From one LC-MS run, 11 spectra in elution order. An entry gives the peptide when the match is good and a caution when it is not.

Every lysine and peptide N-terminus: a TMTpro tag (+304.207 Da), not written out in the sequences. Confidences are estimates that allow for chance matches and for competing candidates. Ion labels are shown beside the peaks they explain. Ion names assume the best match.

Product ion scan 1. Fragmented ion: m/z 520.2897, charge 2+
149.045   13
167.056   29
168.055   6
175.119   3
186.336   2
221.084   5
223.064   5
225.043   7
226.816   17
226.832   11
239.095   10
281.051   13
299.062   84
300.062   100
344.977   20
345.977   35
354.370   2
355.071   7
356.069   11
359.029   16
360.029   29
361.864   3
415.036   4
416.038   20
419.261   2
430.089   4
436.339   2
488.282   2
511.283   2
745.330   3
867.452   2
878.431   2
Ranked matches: unknown

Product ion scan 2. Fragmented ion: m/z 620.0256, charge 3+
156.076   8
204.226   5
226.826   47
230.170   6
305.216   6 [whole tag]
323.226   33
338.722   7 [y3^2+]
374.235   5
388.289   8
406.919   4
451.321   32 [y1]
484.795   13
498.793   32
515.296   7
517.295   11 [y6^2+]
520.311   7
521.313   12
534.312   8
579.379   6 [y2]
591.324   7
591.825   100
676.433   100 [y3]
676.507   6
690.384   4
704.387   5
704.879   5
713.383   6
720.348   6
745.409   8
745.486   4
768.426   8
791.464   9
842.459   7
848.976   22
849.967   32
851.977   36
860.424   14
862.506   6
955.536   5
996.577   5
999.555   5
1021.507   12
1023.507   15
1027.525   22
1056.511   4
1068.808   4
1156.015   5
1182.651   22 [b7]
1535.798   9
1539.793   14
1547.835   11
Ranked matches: {"IFYPEDLPQK": "35%"}

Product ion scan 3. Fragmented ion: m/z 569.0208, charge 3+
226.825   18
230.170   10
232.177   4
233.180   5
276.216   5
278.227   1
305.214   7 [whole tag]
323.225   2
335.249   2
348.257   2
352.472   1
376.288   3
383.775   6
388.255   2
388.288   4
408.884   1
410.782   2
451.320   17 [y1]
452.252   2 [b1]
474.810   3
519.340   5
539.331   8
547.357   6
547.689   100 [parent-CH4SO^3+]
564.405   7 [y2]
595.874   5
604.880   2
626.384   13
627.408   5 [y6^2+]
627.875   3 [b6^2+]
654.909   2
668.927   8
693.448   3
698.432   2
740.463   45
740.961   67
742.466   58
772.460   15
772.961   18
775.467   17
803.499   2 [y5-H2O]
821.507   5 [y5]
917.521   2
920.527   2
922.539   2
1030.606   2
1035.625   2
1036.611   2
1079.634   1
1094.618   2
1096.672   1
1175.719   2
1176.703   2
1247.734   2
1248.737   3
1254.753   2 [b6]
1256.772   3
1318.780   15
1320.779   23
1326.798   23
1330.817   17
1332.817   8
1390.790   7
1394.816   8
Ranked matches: {"M[Oxidation]KAEGLK": "45%"}

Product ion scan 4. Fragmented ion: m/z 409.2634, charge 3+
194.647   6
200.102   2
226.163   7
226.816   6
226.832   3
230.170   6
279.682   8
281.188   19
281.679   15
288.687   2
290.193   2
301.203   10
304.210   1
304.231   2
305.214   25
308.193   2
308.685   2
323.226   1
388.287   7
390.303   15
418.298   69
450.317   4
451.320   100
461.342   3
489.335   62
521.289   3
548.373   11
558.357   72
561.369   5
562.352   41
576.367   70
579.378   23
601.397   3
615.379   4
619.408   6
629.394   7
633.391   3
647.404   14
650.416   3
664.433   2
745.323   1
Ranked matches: no reliable match

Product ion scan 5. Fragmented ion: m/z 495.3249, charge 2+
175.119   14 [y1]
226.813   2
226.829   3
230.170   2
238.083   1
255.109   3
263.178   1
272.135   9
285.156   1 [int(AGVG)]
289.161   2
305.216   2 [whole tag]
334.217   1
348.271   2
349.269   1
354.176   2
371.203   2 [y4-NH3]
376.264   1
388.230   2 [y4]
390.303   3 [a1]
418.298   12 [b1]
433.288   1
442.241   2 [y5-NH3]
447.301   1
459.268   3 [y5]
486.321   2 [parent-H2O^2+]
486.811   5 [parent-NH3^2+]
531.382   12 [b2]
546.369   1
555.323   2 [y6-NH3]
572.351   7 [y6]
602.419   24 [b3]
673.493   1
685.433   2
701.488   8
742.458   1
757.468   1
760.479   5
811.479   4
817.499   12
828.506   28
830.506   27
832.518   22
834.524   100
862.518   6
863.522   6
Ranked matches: {"LLAGVGR": "20%", "LIAVGGR": "10%"}

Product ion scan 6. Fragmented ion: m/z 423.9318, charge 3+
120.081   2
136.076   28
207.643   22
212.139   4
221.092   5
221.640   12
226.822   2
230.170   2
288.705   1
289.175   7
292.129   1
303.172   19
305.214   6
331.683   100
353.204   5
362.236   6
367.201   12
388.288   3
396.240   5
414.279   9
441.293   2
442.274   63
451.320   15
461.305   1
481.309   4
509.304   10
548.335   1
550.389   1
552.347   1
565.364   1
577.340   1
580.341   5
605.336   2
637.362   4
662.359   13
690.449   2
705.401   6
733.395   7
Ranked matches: no confident match

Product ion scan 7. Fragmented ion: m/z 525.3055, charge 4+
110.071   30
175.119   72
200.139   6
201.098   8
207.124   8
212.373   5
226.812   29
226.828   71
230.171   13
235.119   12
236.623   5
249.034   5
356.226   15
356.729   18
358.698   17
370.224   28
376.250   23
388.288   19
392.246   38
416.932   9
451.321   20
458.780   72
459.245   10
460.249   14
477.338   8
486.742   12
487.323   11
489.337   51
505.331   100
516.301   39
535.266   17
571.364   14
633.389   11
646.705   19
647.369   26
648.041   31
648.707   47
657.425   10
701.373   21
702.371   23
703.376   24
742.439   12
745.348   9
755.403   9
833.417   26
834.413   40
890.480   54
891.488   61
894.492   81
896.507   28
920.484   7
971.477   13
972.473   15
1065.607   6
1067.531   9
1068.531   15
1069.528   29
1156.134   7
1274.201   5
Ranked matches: unidentified

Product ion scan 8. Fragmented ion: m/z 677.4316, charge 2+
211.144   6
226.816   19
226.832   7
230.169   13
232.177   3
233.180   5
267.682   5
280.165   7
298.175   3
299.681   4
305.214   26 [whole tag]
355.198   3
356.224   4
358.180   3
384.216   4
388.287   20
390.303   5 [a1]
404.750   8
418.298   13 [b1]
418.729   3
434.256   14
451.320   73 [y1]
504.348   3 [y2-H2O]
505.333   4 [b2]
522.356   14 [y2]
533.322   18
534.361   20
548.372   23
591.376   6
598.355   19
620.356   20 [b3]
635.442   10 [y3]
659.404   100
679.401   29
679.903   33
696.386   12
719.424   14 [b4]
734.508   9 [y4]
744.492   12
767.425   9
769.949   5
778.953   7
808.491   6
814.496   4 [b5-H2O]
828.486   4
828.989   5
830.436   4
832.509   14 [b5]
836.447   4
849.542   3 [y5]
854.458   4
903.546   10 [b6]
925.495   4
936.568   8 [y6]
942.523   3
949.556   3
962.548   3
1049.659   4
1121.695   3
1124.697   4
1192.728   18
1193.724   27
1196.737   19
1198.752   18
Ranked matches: {"LSDVLAK": "95%"}
PTMs: only the fixed ones
Monoisotopic mass: 1352.8524 Da
Precursor error: -2.8 ppm
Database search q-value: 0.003
Organism: Bdellovibrio bacteriovorus

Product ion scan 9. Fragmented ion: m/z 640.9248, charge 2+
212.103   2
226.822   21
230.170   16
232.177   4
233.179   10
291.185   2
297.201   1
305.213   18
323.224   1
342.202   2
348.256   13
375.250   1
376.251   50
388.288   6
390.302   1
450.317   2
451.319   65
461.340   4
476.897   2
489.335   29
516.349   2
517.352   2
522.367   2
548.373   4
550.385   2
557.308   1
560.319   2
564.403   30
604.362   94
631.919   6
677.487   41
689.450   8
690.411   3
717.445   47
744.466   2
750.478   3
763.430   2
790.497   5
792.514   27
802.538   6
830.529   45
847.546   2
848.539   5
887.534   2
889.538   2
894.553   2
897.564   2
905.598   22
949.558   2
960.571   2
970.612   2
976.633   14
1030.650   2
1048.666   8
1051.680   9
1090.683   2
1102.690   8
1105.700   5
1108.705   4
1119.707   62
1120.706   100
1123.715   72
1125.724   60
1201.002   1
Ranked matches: unassigned

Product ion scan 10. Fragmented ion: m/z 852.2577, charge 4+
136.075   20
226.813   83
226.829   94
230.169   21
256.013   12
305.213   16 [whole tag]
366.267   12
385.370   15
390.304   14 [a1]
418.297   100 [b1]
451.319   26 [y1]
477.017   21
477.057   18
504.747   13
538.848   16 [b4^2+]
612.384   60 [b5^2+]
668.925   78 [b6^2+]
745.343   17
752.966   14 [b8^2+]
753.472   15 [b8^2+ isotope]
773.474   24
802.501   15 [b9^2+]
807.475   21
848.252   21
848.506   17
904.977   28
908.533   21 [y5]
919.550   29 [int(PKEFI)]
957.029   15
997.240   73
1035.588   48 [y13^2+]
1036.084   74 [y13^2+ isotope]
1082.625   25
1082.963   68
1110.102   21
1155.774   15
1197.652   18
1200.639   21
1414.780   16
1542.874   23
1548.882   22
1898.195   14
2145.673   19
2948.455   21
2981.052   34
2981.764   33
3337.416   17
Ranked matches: {"IPKEFIPAVEEGFKEQTVK": "90%"}
PTMs: only the fixed ones
Monoisotopic mass: 3405.0066 Da
Precursor error: -1.4 ppm
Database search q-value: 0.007
Organism: Bdellovibrio bacteriovorus

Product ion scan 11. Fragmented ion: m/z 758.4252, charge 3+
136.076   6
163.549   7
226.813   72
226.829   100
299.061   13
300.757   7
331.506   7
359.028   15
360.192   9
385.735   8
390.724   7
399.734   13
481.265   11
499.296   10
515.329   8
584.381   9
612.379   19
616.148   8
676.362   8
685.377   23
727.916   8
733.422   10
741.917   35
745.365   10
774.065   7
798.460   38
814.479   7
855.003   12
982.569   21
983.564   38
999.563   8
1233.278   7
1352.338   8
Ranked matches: not identified

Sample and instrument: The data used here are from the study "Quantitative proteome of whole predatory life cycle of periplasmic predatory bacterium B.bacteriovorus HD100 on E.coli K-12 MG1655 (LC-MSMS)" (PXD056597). Sampled organism(s): Bdellovibrio bacteriovorus HD100. Sample details: strain: HD100 and K-12 MG1655; material: cell pellet; genotype: wild type; medium: Ca/HEPES buffer. The protein sample was treated with trypsin for digestion. Run on Orbitrap Fusion Lumos.